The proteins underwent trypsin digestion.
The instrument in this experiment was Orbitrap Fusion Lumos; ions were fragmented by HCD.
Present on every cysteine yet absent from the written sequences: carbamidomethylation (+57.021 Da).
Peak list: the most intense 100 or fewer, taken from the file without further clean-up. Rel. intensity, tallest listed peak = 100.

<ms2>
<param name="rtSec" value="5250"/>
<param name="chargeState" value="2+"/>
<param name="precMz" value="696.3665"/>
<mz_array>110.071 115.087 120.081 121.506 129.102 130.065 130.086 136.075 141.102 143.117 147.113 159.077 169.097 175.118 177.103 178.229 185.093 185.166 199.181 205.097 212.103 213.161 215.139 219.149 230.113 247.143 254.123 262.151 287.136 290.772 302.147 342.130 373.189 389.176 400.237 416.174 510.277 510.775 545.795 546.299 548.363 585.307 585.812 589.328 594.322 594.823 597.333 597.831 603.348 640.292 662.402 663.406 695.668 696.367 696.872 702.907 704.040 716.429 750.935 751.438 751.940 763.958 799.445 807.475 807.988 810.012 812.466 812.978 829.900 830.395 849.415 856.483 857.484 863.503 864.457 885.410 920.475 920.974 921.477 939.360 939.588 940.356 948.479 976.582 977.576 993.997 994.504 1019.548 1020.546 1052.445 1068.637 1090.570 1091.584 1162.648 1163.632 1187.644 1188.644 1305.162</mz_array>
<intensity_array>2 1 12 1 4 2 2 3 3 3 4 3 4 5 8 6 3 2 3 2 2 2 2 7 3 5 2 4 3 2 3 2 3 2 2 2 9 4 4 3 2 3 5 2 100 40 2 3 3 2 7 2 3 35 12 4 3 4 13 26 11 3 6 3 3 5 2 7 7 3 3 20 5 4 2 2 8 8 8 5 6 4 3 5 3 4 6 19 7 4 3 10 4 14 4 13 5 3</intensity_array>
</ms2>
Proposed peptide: GFPAYGHNFILR, confident, 99%
Modified residues: none | Error: +2.8 ppm | Matched intensity: 55% | Bonds covered: 8 of 11 | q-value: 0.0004 | Order not shown by the fragments: G1-F2, F9-L11
Annotated peaks:
mz,ion
175.118,y1
548.363,y4
662.402,y5
799.445,y6
400.237,y6(2+)
856.483,y7
1019.548,y8
510.277,y8(2+)
1090.570,y9
545.795,y9(2+)
1187.644,y10
594.322,y10(2+)
205.097,b2
302.147,b3
373.189,b4
585.812,y10-NH3(2+)
177.103,a2
696.367,prec(2+)
141.102,internal-PA-CO
169.097,internal-PA
110.071,immonium H
120.081,immonium F
136.075,immonium Y
510.775,y8(2+)+i
546.299,y9(2+)+i
594.823,y10(2+)+i
663.406,y5+i
696.872,prec(2+)+i
857.484,y7+i
1020.546,y8+i
1188.644,y10+i